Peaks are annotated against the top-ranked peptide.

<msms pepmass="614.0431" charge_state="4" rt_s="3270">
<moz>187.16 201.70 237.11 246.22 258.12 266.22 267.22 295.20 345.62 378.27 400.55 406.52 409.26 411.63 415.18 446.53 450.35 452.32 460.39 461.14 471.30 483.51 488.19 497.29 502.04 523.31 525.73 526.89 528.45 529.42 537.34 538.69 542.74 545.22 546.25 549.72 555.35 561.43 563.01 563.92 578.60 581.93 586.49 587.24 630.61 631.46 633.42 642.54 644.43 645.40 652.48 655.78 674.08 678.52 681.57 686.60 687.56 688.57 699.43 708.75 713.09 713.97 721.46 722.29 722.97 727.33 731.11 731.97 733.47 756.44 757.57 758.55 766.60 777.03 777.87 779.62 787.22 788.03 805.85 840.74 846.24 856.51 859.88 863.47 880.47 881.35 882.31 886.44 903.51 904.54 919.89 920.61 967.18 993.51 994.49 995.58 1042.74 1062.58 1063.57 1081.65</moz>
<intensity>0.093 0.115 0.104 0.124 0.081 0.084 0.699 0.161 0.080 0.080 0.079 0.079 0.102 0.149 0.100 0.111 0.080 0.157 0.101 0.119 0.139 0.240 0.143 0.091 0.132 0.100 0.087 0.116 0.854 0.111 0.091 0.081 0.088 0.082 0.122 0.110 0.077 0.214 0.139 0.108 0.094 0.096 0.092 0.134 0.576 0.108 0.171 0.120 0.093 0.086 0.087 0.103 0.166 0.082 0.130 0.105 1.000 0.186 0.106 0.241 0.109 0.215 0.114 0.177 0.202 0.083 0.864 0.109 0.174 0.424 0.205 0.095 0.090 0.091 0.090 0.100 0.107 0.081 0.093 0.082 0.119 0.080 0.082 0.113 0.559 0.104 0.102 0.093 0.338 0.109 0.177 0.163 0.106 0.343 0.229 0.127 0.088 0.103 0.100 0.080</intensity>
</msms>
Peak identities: no ion series assigned
Proposed sequence: not identified
Observed mass: 2452.143 Da

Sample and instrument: Sampled organism(s): Ovis aries. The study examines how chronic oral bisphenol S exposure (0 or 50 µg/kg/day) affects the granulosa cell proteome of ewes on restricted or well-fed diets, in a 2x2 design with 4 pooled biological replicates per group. Conditions of this sample: strain: Ile-de-France; material: granulosa cells from preovulatory follicles; fraction: gel band 4. Enzymatic digestion was performed using trypsin. The instrument in this experiment was LTQ Orbitrap Velos. Fragment m/z values are accurate only to about 0.5.